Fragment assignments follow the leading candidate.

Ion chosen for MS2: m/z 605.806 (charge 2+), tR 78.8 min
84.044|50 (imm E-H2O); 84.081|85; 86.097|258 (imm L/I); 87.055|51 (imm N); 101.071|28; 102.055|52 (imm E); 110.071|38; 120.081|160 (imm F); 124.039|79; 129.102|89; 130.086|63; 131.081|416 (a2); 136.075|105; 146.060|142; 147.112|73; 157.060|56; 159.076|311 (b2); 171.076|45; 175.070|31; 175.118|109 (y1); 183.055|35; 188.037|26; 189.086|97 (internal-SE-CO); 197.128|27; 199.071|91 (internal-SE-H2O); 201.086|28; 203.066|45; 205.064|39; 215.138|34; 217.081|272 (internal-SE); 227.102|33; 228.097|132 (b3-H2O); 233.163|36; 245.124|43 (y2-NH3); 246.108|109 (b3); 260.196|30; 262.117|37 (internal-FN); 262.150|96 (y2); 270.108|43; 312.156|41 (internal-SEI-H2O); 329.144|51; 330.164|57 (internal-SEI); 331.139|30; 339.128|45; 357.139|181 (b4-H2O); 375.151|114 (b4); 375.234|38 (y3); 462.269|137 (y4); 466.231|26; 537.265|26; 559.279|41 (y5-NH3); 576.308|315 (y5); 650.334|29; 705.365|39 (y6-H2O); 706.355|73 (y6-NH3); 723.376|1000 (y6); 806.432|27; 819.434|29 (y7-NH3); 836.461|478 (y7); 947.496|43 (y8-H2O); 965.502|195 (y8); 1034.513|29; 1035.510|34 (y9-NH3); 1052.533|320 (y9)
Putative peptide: SASEIFNSISR
Confidence: near certain
Calculated mass: 1209.5990 Da; Bonds covered: 9 of 10; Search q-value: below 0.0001

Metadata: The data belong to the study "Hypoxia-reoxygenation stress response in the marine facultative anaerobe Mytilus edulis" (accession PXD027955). The sample material stems from Mytilus edulis. Proteolytic enzyme: trypsin. Spectrometer: Q Exactive.